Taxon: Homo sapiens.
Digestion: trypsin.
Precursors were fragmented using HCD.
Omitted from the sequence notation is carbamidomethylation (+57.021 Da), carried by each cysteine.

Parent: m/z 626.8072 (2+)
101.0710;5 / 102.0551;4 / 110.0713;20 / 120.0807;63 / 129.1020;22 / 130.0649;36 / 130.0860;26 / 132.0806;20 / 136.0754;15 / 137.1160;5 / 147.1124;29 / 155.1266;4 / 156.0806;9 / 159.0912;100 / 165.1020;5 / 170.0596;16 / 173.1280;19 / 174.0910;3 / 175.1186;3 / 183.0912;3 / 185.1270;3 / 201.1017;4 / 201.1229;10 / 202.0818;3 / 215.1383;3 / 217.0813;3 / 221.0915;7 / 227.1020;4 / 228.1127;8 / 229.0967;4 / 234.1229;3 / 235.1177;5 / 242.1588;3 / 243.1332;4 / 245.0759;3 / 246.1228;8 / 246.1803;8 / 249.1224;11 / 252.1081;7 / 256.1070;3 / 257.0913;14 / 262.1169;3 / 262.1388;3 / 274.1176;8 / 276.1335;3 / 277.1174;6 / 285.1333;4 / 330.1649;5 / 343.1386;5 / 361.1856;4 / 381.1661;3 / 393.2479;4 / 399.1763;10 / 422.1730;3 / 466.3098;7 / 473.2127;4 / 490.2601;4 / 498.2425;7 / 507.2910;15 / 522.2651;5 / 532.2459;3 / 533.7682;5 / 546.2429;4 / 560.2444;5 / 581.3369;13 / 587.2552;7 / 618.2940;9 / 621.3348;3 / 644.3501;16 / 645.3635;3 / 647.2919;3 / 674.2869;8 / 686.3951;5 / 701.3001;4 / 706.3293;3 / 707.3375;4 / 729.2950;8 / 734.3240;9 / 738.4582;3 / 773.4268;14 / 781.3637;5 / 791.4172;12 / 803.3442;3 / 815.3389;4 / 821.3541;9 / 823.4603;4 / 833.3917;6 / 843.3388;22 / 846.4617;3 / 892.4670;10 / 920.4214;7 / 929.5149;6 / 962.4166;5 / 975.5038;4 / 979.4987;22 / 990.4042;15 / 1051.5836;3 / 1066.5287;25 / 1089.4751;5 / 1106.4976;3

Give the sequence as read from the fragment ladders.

The precursor at m/z 626.8072 with charge 2+ has a neutral mass of 1251.600 Da.

For the y series, read from the C-terminus and start from water plus a proton (19.018):
y1 147.1124: +128.0946 = K
y2 246.1803: +99.0679 = V
y3 393.2479: +147.0676 = F
y4 507.2910: +114.0431 = N
y5 644.3501: +137.0591 = H
y6 791.4172: +147.0671 = F
y7 892.4670: +101.0498 = T
y8 979.4987: +87.0317 = S
y9 1066.5287: +87.0300 = S
From the last y ion up to MH+: 186.08 = W

b series, N-terminal residue first, counted from a proton (1.007):
b2 274.1176: +273.1103 = a gap that may be C(+57.02) + L/I, or S + W (this step gives no order)
b ion 1106.4976: +832.3800 = residues not identified by this step
Delta mass, final b ion to full peptide (MH+ minus water): 128.10 = K

Matched peptide: WSSTFHNFVK. Calculated mass: 1251.604 Da.

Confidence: 99%
Fragment ions:
* 147.11 = y1
* 246.18 = y2
* 393.25 = y3
* 507.29 = y4
* 644.35 = y5
* 791.42 = y6
* 892.47 = y7
* 979.50 = y8
* 1066.53 = y9
* 533.77 = y9^2+
* 274.12 = b2
* 1106.50 = b9
* 129.10 = y1-H2O
* 130.09 = y1-NH3
* 256.11 = b2-H2O
* 343.14 = b3-H2O
* 843.34 = b7-NH3
* 422.17 = b7-NH3^2+
* 990.40 = b8-NH3
* 1089.48 = b9-NH3
* 246.12 = a2
* 618.29 = parent-NH3^2+
* 234.12 = internal NF-CO
* 249.12 = internal TF
* 252.11 = internal HN
* 262.12 = internal NF
* 285.13 = internal FH
* 361.19 = internal NFV
* 399.18 = internal FHN
* 473.21 = internal STFH
* 498.24 = internal HNFV
* 546.24 = internal FHNF
* 110.07 = immonium H
* 120.08 = immonium F
* 159.09 = immonium W